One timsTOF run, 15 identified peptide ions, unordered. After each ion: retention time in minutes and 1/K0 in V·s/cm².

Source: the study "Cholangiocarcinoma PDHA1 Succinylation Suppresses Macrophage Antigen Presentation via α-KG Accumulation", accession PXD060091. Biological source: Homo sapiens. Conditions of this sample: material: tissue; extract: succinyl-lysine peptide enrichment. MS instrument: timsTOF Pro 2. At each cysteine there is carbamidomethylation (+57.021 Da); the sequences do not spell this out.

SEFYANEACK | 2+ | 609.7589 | 14.7 min | 0.898
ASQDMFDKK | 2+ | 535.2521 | 9.3 min | 0.878
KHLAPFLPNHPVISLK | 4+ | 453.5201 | 33.5 min | 0.832
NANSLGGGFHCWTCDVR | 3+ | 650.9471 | 31.7 min | 0.851
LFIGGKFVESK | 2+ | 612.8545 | 29.3 min | 0.986
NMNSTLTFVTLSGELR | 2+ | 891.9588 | 53.1 min | 1.114
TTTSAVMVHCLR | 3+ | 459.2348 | 18.9 min | 0.827
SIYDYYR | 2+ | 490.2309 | 26.3 min | 0.859
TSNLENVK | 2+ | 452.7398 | 8.8 min | 0.812
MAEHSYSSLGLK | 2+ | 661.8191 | 19.1 min | 0.984
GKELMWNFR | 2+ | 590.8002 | 33.1 min | 0.932
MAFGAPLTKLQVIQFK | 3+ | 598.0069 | 51.9 min | 0.902
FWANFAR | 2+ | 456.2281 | 35.9 min | 0.827
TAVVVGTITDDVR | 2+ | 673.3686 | 33.7 min | 0.977
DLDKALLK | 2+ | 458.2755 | 22.1 min | 0.824